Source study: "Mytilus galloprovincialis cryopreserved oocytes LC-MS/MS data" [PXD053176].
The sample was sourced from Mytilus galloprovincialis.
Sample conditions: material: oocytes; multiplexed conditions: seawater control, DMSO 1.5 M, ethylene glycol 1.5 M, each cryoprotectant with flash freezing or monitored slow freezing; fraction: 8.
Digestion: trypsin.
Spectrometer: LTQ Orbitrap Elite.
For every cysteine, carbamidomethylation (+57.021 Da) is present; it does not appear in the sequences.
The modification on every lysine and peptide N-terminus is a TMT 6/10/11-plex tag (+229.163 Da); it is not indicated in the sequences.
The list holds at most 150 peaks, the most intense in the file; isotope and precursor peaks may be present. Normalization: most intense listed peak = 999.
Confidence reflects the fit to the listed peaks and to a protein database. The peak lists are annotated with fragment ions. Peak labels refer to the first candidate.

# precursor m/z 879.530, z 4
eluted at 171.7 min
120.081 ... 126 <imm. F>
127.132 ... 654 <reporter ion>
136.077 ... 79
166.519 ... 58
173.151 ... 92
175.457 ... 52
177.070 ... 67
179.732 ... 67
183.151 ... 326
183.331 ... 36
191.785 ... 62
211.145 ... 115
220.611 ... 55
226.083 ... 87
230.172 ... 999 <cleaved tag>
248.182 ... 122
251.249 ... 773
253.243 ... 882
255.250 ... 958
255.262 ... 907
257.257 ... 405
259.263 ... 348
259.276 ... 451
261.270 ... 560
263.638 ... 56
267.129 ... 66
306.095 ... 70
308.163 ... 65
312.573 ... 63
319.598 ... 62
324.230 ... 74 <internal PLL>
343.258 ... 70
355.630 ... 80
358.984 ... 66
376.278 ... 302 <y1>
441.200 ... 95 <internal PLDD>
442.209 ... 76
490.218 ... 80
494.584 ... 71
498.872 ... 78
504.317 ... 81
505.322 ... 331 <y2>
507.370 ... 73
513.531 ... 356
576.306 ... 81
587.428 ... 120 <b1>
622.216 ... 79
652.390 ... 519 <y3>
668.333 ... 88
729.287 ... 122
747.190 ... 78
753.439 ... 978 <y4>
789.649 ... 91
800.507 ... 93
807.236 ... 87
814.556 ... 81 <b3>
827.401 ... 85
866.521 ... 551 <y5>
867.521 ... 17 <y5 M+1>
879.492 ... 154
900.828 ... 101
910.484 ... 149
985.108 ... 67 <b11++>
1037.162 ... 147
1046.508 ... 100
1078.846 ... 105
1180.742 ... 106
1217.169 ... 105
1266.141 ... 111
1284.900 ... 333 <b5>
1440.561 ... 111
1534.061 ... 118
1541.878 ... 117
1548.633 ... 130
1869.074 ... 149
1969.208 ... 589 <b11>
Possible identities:
  KINLKPFPLDDINENPLLTFEK (0.90)
Calculated mass: 3514.0622 Da | Matched intensity: 36% | Cleavages seen: 9 of 21 | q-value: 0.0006 | Organism: Mytilus galloprovincialis | Observed mass: 3514.091 Da